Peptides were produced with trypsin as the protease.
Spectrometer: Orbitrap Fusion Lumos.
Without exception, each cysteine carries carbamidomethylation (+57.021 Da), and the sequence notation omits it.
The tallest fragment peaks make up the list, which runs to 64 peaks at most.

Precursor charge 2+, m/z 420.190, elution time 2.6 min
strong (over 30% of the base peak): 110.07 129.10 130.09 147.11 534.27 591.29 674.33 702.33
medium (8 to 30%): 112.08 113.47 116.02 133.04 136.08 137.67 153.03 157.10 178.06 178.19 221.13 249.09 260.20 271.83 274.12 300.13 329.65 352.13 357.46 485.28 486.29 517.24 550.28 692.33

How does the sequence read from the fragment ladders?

Precursor record: m/z 420.190 | charge 2+ | neutral mass 838.365 Da.

y series read C-terminus first; origin at water plus a proton (19.018):
y1 147.11: +128.09 = K
y2 260.20: +113.09 = L/I
y4 534.27: +274.07 = maybe C(+57.02) + N; order not shown
y5 591.29: +57.02 = G
y6 692.33: +101.04 = T
Gap between the last y ion and the whole peptide (MH+): 147.04 = M(+15.99)

What the steps support is M[Oxidation]TG[274.07]LK; they leave the rest open. Each L may be isoleucine.

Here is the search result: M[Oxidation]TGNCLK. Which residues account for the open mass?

NC[Carbamidomethyl] weighs 274.074, for the gap of 274.07.
Total: 838.368 Da calculated, 838.365 Da from the precursor.

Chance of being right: 0.99
Fragment ions:
y1-H2O	129.10
y1-NH3	130.09
C(cam) immonium	133.04
y1	147.11
b2	249.09
y2	260.20
internal CL	274.12
y4-NH3	517.24
y4	534.27
y5	591.29
y6-H2O	674.33
y6	692.33